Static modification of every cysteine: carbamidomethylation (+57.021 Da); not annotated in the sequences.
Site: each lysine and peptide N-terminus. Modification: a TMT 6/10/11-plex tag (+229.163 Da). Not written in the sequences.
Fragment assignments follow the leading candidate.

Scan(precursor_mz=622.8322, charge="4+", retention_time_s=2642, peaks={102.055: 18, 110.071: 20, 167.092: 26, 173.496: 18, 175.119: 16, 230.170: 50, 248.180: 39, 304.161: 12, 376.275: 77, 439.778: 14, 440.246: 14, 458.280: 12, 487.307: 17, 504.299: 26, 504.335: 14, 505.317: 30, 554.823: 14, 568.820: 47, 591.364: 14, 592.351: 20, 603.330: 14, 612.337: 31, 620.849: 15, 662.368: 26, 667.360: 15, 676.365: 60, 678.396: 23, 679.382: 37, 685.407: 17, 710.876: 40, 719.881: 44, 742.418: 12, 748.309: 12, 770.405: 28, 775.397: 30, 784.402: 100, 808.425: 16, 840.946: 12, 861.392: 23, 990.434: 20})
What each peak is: 102.055 is imm. E, 230.170 is whole tag, 376.275 is y1+, 439.778 is b3++, 487.307 is y2-H2O+, 504.299 is b4++, 505.317 is y2+, 568.820 is b5++, 592.351 is y3+, 603.330 is b6-H2O++, 612.337 is b6++, 667.360 is b7-H2O++, 676.365 is b7++, 679.382 is y4+, 710.876 is b8-H2O++, 719.881 is b8++, 775.397 is b9-H2O++, 784.402 is b9++, 808.425 is y5+, 840.946 is b10++
Peptide: QKYEESQSELESSQ(deam)K (confidence 0.90)
Modified residues: deamidation on Q14
Precursor error: +1.9 ppm
Share of listed intensity explained: 65%
Bond coverage: 12 of 14
Neutral mass: 2487.300 Da

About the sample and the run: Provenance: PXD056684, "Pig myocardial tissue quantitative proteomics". Biological source: Sus scrofa domesticus. Protease used: trypsin. Acquisition details: instrument Orbitrap Fusion, fragmentation HCD.